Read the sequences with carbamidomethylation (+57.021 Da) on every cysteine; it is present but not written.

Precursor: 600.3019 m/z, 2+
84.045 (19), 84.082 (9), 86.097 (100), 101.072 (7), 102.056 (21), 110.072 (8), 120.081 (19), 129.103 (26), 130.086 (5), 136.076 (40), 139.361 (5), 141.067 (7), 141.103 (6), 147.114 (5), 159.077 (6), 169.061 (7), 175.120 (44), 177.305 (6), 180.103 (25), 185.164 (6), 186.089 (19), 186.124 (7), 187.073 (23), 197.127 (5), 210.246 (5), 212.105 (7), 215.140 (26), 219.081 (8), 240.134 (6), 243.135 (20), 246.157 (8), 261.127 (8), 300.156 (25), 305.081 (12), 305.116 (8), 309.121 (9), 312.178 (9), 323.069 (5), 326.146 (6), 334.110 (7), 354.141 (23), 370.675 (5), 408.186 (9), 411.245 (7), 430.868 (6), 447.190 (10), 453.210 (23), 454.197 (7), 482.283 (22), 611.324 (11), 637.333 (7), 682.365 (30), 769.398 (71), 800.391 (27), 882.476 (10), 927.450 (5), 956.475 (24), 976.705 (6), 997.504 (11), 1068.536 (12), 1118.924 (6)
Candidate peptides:
1. MADISAEAVHR: 99%
PTMs: none
Mass error: +10.7 ppm
From protein: Uncharacterized protein (SMACR_05988, A0A8S8ZXA1)
Protein positions: 36-46
Taxon: Sordaria macrospora
Peptide ends: one end was not made by the enzyme
Ion assignments:
84.045 → imm E-H2O
86.097 → imm L/I
102.056 → imm E
110.072 → imm H
175.120 → y1
300.156 → internal ADI
312.178 → y2
411.245 → y3
482.283 → y4
611.324 → y5
682.365 → y6
769.398 → y7
882.476 → y8
997.504 → y9
1068.536 → y10

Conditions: The sample material stems from Sordaria macrospora. Recorded for this sample: genotype: wild type; medium: SWG medium. Digestion was done with trypsin. Acquisition: HCD on Q Exactive HF.